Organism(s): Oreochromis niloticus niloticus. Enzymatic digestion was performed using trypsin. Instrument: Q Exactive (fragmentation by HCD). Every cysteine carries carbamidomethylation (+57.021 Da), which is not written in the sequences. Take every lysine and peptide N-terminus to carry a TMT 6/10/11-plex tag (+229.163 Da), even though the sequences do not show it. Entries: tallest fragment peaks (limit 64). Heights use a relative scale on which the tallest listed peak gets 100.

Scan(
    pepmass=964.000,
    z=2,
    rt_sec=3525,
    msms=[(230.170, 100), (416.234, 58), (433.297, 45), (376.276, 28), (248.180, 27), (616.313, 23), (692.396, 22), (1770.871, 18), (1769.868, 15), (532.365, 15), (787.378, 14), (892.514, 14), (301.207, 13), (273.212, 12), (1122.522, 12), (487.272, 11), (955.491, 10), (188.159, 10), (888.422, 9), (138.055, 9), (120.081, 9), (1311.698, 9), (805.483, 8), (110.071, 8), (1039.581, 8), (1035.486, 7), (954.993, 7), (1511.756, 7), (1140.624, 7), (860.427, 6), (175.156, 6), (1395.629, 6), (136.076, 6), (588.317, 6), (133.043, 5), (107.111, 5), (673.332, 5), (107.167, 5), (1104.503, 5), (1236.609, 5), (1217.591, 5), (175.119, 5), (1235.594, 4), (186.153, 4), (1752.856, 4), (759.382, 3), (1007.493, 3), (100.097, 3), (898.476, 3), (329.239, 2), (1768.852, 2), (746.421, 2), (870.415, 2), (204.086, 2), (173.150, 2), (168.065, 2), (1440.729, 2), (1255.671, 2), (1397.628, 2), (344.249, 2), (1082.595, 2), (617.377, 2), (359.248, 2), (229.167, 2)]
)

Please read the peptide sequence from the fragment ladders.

The precursor m/z of 964.000 at charge 2+ translates to a neutral mass of 1925.985 Da.

y series read C-terminus first; origin at water plus a proton (19.018):
y1 376.276: +357.258 = K(+229.16)
y2 433.297: +57.021 = G
y3 532.365: +99.068 = V
y4 692.396: +160.031 = C(+57.02)
y5 805.483: +113.087 = L/I
y6 892.514: +87.031 = S
y7 1039.581: +147.067 = F
y8 1140.624: +101.043 = T
y10 1311.698: +171.074 = possibly G + N (order not shown)
y11 1440.729: +129.031 = E
y12 1511.756: +71.027 = A
MH+ minus the last y ion: 415.24 = possibly W, or A + D, or E + G, after taking off the terminal +229.16 (order not shown)

b ladder (N-terminus first), start = proton (1.007):
b1 301.207: +300.200 = A with the terminal +229.16
b2 416.234: +115.027 = D
b3 487.272: +71.038 = A
b4 616.313: +129.041 = E
b5 673.332: +57.019 = G
b6 787.378: +114.046 = N
b7 888.422: +101.044 = T
b8 1035.486: +147.064 = F
b9 1122.522: +87.036 = S
b10 1235.594: +113.072 = L/I
b11 1395.629: +160.035 = C(+57.02)
Gap between the last b ion and the whole peptide (MH+, less water): 513.35 = possibly K(+229.16) + R (order not shown)

Assigned peptide ADAEGNTFSICVGK, theoretical mass 1925.992 Da. Telling L from I takes more than these masses.

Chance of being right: 0.99
Annotated peaks: 120.081 immonium F, 133.043 immonium C(cam), 230.170 tag ion, 273.212 a1, 301.207 b1, 359.248 y1-NH3, 376.276 y1, 416.234 b2, 433.297 y2, 487.272 b3, 532.365 y3, 588.317 a4, 616.313 b4, 673.332 b5, 692.396 y4, 759.382 a6, 787.378 b6, 805.483 y5, 860.427 a7, 870.415 b7-H2O, 888.422 b7, 892.514 y6, 954.993 parent-H2O^2, 955.491 parent-NH3^2, 1007.493 a8, 1035.486 b8, 1039.581 y7, 1104.503 b9-H2O, 1122.522 b9, 1140.624 y8, 1217.591 b10-H2O, 1235.594 b10, 1311.698 y10, 1395.629 b11, 1440.729 y11, 1511.756 y12